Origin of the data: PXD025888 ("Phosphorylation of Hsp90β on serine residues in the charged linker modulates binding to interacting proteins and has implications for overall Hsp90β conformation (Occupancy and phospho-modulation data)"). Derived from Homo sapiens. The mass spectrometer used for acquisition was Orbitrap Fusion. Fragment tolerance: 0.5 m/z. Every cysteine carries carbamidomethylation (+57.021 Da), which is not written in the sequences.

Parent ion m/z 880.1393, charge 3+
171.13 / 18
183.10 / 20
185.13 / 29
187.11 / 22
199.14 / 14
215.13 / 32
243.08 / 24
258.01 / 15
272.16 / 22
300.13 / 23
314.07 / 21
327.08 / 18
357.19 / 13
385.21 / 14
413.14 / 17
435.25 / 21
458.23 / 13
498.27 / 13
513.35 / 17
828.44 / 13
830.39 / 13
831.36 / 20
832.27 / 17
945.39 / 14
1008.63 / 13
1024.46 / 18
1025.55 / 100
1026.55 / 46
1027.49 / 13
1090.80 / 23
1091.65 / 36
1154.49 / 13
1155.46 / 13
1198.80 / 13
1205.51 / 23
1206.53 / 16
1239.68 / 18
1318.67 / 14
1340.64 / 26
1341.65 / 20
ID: not identified